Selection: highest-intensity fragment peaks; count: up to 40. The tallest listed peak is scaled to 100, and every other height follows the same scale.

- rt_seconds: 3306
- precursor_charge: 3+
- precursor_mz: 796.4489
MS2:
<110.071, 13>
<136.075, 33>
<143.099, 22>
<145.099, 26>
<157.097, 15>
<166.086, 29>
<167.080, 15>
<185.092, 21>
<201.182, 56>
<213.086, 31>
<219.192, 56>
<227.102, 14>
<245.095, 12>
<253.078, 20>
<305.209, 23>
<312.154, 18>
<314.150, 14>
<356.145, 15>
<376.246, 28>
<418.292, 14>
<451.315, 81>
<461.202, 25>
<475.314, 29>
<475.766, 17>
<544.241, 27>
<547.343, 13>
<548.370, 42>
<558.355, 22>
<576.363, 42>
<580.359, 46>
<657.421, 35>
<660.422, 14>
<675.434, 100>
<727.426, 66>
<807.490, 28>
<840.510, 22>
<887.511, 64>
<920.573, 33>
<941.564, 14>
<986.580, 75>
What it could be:
- (itraq8)-AVTVPDVPSFETLFEK(itraq8)	very strong, 99%
Chemical formula: C97[13C]14H175N23[15N]2O32
Mass error: +0.1 ppm
Share of listed intensity explained: 64%
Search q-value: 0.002
Neutral mass: 2386.325 Da
Annotation: 675.434 (b4), 451.315 (y1), 986.580 (b7), 727.426 (y3), 887.511 (b6), 580.359 (y2), 548.370 (a3), 576.363 (b3), 657.421 (b4-H2O), 213.086 (int. PD), 475.314 (b2), 376.246 (b1), 461.202 (int. PSFE), 305.209 (whole tag), 558.355 (b3-H2O), 840.510 (y4), 185.092 (int. PS), 312.154 (int. VPD), 167.080 (int. PS-H2O), 157.097 (int. PS-CO), 941.564 (y5)

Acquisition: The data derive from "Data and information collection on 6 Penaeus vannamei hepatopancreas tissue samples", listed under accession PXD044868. organism=Penaeus vannamei. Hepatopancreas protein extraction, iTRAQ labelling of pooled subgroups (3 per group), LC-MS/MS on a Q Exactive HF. For digestion, trypsin was used. Recorded on Q Exactive HF.